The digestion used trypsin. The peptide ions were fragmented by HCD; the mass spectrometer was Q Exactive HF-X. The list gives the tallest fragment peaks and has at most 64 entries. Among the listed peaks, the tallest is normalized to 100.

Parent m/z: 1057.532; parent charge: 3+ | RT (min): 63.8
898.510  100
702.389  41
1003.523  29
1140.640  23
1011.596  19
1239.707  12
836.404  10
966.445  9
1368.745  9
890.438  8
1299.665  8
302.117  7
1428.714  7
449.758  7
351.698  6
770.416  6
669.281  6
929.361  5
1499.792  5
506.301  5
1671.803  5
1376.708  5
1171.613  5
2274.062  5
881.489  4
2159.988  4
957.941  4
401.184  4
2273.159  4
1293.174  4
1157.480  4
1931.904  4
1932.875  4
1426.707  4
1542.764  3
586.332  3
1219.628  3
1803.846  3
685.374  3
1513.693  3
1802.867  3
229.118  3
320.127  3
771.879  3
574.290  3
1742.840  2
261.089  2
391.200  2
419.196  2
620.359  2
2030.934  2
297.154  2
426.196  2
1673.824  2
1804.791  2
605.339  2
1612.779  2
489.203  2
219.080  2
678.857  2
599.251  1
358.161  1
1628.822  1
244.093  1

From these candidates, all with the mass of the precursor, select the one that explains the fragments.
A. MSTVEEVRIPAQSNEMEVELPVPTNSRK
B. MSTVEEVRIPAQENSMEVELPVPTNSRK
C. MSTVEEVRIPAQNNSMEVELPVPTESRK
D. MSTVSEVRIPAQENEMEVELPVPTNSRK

D; MSTVSEVRIPAQENEMEVELPVPTNSRK. Matched b and y ions by option: 28 for A, 23 for B, 4 for C and 30 for D.

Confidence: 99%
Matched peaks:
m/z 898.510: y8
m/z 702.389: y6
m/z 1003.523: b9
m/z 1140.640: y10
m/z 1011.596: y9
m/z 1239.707: y11
m/z 836.404: b15 2+
m/z 966.445: b17 2+
m/z 1368.745: y12
m/z 890.438: b8
m/z 1299.665: b12
m/z 302.117: b3-H2O
m/z 1428.714: b13
m/z 449.758: y8 2+
m/z 351.698: y6 2+
m/z 669.281: PAQENE internal
m/z 1499.792: y13
m/z 506.301: y9 2+
m/z 1671.803: b15
m/z 1376.708: y24 2+
m/z 1171.613: b11
m/z 881.489: y8-NH3
m/z 2159.988: b19
m/z 957.941: b17-NH3 2+
m/z 401.184: b4-H2O
m/z 1931.904: b17
m/z 1542.764: b14
m/z 229.118: EV internal
m/z 320.127: b3
m/z 771.879: b14 2+
m/z 261.089: EM internal
m/z 391.200: a4
m/z 419.196: b4
m/z 620.359: y11 2+
m/z 2030.934: b18
m/z 297.154: PAQ internal
m/z 426.196: PAQE internal
m/z 605.339: y5
m/z 489.203: EMEV internal
m/z 219.080: b2
m/z 358.161: EVE internal
m/z 1628.822: y14
m/z 244.093: EN internal